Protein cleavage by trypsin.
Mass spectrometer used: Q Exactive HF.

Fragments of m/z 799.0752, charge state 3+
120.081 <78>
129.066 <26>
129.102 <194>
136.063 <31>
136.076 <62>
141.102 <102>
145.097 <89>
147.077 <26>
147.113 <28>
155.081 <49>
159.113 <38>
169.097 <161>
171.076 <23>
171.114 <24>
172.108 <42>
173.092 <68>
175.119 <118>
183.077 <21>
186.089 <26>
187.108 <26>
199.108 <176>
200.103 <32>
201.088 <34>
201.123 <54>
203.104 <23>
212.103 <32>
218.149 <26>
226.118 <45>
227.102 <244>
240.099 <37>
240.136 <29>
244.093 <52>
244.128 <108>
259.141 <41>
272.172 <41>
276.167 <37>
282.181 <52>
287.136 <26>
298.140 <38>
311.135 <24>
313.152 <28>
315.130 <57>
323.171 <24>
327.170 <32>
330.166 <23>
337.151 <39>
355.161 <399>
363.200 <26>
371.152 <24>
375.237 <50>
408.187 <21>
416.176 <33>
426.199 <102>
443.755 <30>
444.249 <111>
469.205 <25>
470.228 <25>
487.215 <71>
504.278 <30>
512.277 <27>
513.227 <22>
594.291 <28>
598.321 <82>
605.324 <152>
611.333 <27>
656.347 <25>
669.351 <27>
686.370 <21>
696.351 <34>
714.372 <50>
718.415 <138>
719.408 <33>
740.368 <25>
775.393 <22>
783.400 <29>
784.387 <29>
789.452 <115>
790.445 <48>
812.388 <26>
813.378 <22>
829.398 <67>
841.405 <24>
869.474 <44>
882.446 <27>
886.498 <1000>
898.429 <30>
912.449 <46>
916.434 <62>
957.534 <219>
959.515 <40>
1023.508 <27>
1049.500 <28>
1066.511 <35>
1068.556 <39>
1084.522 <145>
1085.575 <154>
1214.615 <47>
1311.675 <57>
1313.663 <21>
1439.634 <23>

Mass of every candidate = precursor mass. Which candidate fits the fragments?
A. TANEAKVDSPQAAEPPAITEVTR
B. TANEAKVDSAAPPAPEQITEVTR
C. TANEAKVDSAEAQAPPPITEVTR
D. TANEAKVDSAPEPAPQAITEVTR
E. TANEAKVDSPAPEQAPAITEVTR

E, i.e. TANEAKVDSPAPEQAPAITEVTR.

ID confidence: confident, 99%
Ions assigned: 141.10 [PA-CO internal]; 145.10 [a2]; 155.08 [b2-H2O]; 169.10 [PA internal]; 172.11 [QA-CO internal]; 173.09 [b2]; 175.12 [y1]; 183.08 [EA-H2O internal]; 186.09 [AN internal]; 199.11 [PE-CO internal]; 200.10 [QA internal]; 201.09 [EA internal]; 201.12 [VT internal]; 227.10 [PE internal]; 240.14 [APA internal]; 244.09 [NE internal]; 244.13 [y4-NH3²⁺]; 259.14 [a3]; 276.17 [y2]; 282.18 [PAI internal]; 287.14 [b3]; 298.14 [APE internal]; 315.13 [ANE internal]; 330.17 [TEV internal]; 337.15 [PEQ-H2O internal]; 355.16 [PEQ internal]; 375.24 [y3]; 416.18 [b4]; 426.20 [APEQ internal]; 443.76 [y8²⁺]; 469.21 [b5-H2O]; 487.22 [b5]; 504.28 [y4]; 594.29 [PAPEQA internal]; 605.32 [y5]; 656.35 [y12²⁺]; 714.37 [b7]; 718.42 [y6]; 775.39 [y15-NH3²⁺]; 789.45 [y7]; 812.39 [b8-NH3]; 829.40 [b8]; 869.47 [y8-NH3]; 882.45 [y17-NH3²⁺]; 886.50 [y8]; 898.43 [b9-H2O]; 916.43 [b9]; 957.53 [y9]; 1066.51 [b11-H2O]; 1068.56 [y10-NH3]; 1084.52 [b11]; 1085.58 [y10]; 1214.62 [y11]; 1311.68 [y12]